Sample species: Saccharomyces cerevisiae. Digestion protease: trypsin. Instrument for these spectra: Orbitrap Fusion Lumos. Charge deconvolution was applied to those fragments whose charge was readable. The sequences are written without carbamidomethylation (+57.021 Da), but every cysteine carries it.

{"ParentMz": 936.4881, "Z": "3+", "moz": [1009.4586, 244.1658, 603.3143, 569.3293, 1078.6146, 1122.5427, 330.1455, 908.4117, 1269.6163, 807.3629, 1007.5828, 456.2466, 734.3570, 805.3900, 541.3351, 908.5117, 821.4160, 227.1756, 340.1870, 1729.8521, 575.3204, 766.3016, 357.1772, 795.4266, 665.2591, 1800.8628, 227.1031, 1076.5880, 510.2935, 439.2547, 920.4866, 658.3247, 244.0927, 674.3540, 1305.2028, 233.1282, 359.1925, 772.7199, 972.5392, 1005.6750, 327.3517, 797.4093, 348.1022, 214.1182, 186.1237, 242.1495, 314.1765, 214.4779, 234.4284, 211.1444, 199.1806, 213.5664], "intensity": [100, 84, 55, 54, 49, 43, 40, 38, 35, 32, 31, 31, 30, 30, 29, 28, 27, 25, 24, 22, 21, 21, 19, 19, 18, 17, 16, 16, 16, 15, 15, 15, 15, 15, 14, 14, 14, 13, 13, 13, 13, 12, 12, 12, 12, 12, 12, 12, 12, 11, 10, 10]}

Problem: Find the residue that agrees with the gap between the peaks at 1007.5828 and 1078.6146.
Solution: gap=71.0318; residue=alanine (A); residue mass=71.0371

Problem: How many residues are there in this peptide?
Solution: A total of 25 residues.

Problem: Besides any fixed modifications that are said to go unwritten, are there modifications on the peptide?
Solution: No.

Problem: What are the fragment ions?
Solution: 244.1658 -> y2+, 359.1925 -> y3+, 807.3629 -> y7+, 908.4117 -> y8+, 1009.4586 -> y9+, 1122.5427 -> y10+, 1269.6163 -> y11+, 1729.8521 -> y15+, 227.1756 -> b2+, 569.3293 -> b5+, 795.4266 -> b7+, 908.5117 -> b8+, 1007.5828 -> b9+, 1078.6146 -> b10+, 199.1806 -> a2+, 541.3351 -> a5+, 186.1237 -> internal NV-CO, 214.1182 -> internal NV, 227.1031 -> internal PE, 244.0927 -> internal EN, 340.1870 -> internal PEL, 357.1772 -> internal LEN, 439.2547 -> internal VPEL, 456.2466 -> internal LENV, 510.2935 -> internal PELVA

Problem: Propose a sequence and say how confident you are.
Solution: {"ILENVPELVAPYSIFLTTNGNYDPK": "confident, 99%"}

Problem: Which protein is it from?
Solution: Nucleolar pre-ribosomal-associated protein 1 (URB1, P34241), residues 359 to 383.

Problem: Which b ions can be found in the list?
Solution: b2, b5, b7, b8, b9 and b10.